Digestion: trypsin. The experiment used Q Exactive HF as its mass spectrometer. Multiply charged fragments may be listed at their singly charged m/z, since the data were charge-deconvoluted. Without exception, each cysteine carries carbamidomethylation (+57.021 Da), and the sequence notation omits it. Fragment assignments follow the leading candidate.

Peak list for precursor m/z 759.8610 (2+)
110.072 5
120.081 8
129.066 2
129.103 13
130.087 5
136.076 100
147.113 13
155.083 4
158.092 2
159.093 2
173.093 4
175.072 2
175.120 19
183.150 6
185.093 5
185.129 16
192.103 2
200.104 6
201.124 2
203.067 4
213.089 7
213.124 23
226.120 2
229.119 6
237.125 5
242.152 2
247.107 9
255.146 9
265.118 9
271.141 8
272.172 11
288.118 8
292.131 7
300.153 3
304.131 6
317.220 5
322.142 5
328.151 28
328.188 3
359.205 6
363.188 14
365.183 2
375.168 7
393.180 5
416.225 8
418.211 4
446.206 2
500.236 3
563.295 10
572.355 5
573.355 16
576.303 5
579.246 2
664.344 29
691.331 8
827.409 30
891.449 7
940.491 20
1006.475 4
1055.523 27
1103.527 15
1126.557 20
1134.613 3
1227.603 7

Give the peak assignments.
  120.08 imm F
  129.07 b2
  136.08 imm Y
  155.08 internal TA-H2O
  158.09 y1-NH3
  173.09 internal TA
  175.12 y1
  185.09 internal SP
  201.12 internal DL-CO
  229.12 internal DL
  237.13 internal YT-CO
  247.11 internal YT-H2O
  255.15 y2-NH3
  265.12 internal YT
  272.17 y2
  288.12 internal TAD
  292.13 b3
  304.13 internal GYT-H2O
  322.14 internal GYT
  359.21 y3
  365.18 a4
  375.17 b4-H2O
  393.18 b4
  416.23 y4
  446.21 b5-H2O
  563.30 y5
  579.25 b6
  664.34 y6
  827.41 y7
  940.49 y8
  1055.52 y9
  1126.56 y10
  1227.60 y11

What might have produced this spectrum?
1) AGYTADLYTFGSPR, highly likely, 90%

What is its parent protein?
Fungal lipase-type domain-containing protein (SMACR_03086, A0A8S8ZEI7), residues 188 to 201.

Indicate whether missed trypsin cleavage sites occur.
Missed cleavages: none.